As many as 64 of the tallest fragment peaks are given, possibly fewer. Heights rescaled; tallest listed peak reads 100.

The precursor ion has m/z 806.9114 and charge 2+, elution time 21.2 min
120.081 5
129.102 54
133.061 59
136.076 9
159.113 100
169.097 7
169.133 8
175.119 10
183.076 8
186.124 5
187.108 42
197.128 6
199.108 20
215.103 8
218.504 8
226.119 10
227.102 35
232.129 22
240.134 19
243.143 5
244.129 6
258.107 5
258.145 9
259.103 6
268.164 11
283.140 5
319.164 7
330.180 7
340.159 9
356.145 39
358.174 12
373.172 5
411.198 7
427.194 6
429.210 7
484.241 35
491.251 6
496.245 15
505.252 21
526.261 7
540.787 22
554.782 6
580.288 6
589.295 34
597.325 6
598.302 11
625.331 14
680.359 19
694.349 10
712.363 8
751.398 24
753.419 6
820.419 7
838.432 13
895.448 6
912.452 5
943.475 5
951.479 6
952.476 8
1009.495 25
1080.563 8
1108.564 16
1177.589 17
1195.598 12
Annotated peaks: y1 (133.061) | a2 (159.113) | b2-H2O (169.097) | b2 (187.108) | y2-NH3 (215.103) | internal GVS-H2O (226.119) | y2 (232.129) | internal VAS-H2O (240.134) | internal GVS (244.129) | internal VAS (258.145) | internal SGGG (259.103) | internal PVA (268.164) | y3 (319.164) | internal PEE (356.145) | internal PEEK (484.241) | y7 (589.295) | b13 2+ (598.302) | internal PEEKPV (680.359) | b13-H2O (1177.589) | b13 (1195.598)
Proposed peptide: SVPEEKPVASGGGVSVN
Probability: 85%
Other possibilities: something else 15%
Mods: none; Elemental formula: C68H113N19O26; Precursor mass error: -1.3 ppm; Intensity explained: 49%; Backbone bonds with an ion: 6 of 16; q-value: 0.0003; Precursor neutral mass: 1611.808 Da; Specificity: one end was not made by the enzyme; Order not shown by the fragments: S1-V2, P3-S10

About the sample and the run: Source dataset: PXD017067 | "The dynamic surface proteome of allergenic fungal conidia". The sample: organism: Alternaria alternata; material: resting conidia. Proteins were subjected to digestion with trypsin. Instrument for these spectra: Q Exactive.